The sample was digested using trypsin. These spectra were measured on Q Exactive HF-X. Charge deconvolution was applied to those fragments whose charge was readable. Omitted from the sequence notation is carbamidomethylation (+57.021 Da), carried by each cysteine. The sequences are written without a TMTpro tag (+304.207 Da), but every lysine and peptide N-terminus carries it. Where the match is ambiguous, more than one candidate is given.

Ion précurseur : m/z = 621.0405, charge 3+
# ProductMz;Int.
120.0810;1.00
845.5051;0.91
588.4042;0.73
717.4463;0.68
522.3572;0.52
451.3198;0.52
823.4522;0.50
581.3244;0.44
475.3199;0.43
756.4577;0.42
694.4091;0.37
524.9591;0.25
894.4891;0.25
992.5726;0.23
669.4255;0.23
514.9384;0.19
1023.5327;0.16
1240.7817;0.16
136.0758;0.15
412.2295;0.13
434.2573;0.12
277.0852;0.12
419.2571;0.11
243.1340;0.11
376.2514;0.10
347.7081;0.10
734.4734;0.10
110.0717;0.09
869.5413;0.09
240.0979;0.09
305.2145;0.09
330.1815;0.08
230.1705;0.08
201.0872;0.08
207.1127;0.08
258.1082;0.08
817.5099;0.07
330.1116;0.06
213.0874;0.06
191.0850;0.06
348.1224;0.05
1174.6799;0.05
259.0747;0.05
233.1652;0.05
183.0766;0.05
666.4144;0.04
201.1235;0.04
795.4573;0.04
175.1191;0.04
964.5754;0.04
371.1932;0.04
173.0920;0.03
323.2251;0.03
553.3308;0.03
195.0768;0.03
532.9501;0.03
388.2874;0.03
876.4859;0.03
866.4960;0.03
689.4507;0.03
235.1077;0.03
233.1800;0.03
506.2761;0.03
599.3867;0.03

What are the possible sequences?
AVLEQFLSFAK
Confidence: 0.99

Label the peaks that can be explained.
y1 +K 451.3198; y2 +A 522.3572; y3 +F 669.4255; y4 +S 756.4577; y5 +L 869.5413; b1 +A 376.2514; b2 +V 475.3199; b3 +L 588.4042; b4 +E 717.4463; b5 +Q 845.5051; b6 +F 992.5726; b8-H2O 1174.6799; a4 689.4507; a5 817.5099; a6 964.5754; internal-LS 201.1235; internal-SF-CO 207.1127; internal-SF 235.1077; internal-EQ-H2O 240.0979; internal-LE 243.1340; internal-EQ 258.1082; internal-LEQ 371.1932; imm(F) 120.0810; cleaved tag 305.2145

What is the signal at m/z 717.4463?
m/z 717.4463 is identified as b4, representing the first 4 residues (AVLE), charge 1+.

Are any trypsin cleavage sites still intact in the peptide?
None were missed.

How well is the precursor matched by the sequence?
The m/z calculates to 621.0408, so the error is -0.5 ppm.

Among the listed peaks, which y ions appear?
y1, y2, y3, y4 and y5.